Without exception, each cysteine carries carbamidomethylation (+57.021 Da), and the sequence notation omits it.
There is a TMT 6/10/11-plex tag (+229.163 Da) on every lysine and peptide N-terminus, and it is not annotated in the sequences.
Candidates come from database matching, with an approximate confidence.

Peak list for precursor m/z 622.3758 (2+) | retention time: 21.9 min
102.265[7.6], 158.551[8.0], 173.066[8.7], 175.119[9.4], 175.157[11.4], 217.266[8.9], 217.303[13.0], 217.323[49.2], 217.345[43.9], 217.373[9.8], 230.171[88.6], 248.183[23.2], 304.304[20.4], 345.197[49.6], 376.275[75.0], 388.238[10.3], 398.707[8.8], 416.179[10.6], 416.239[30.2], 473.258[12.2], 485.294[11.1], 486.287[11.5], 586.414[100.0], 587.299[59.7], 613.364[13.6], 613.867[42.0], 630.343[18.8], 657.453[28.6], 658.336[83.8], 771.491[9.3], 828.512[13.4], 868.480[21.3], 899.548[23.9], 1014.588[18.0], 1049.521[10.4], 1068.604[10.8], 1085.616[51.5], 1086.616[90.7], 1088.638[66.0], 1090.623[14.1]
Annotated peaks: 376.275 [y1] | 586.414 [y3] | 657.453 [y4] | 771.491 [y5] | 828.512 [y6] | 899.548 [y7] | 345.197 [b1] | 416.239 [b2] | 473.258 [b3] | 587.299 [b4] | 658.336 [b5] | 868.480 [b7] | 388.238 [a2] | 630.343 [a5] | 613.364 [prec-H2O 2+] | 613.867 [prec-NH3 2+] | 230.171 [intact tag]
Assignment: DAGNAPLK
How sure: 99%
Next best: nothing close
Modifications: only the fixed ones
Molecular formula: C49[13C]8H96N12[15N]2O16
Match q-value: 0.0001
Protein match: Filamin B (Flnb, A0A0G2JXT8)
Position in protein: 674-681
Taxon: Rattus norvegicus
Observed mass: 1242.737 Da
Order not shown by the fragments: P6-L7

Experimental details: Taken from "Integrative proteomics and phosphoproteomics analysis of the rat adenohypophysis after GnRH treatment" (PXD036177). The sample originates from Rattus norvegicus. Digestion enzyme: trypsin. Setup: Q Exactive HF, HCD.